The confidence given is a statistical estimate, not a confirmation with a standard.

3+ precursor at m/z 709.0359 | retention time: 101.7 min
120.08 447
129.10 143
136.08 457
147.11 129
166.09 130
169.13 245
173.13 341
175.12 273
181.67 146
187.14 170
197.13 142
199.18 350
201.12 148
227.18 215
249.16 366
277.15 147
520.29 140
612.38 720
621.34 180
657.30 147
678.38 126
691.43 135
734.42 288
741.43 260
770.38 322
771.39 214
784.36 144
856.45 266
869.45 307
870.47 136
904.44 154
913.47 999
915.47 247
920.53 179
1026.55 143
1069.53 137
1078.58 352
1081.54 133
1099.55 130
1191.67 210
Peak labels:
| m/z | ion |
|---|---|
| 175.12 | y1 +R |
| 612.38 | y6 |
| 741.43 | y7 +E |
| 856.45 | y8 +D |
| 913.47 | y9 +G |
| 1026.55 | y10 +L |
| 657.30 | b5 |
| 770.38 | b6 +L |
| 869.45 | b7 +V |
| 1099.55 | b9 +ET |
| 1081.54 | b9-H2O |
Proposed peptide: THDW(+3.99)LLVETLGDEPAVVAR - 0.85
Modifications: oxidation to kynurenine on W4
Molecular formula: C94H149N25O31
Error: +0.3 ppm
Bonds covered: 9 of 18
Order not fixed by the main ion series: T1-L5, E8-T9, P14-A18

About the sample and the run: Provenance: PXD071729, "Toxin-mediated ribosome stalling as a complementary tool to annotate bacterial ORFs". Species of origin: Mycobacterium tuberculosis H37Rv. The digest was prepared with trypsin. Mass spectrometer used: Orbitrap Eclipse.